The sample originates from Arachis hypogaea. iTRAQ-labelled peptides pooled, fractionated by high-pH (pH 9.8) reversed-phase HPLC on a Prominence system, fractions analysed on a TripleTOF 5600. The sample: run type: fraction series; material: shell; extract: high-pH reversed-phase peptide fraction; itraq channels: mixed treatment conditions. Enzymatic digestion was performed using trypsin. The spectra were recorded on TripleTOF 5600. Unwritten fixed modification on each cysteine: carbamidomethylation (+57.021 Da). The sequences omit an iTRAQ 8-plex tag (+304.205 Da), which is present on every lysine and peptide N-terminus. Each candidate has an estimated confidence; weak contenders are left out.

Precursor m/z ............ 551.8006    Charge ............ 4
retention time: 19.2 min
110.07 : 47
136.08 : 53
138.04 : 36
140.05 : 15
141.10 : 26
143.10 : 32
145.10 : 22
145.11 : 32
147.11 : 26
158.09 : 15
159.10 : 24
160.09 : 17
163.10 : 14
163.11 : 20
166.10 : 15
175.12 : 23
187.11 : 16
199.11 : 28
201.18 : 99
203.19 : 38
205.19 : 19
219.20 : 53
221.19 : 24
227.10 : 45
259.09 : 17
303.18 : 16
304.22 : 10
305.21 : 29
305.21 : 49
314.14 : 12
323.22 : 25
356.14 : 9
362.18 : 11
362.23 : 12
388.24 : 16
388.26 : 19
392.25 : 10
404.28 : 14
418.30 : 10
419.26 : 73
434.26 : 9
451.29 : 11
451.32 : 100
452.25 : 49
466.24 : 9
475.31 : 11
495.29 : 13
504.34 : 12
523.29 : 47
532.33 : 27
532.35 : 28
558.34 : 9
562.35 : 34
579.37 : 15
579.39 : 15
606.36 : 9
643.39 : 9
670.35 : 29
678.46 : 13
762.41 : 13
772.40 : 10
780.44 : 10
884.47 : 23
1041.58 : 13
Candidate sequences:
* M(ox)AFVDVSPEETVQK [strong, 90%]
Formula: C83[13C]14H158N22[15N]2O31S | Calculated monoisotopic mass: 2203.1656 Da | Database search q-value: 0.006
Fragment matches: 451.32: y1 | 579.37: y2 | 678.46: y3 | 452.25: b1 | 523.29: b2 | 670.35: b3 | 562.35: y2-NH3 | 606.36: b3-CH4SO | 495.29: a2 | 305.21: whole tag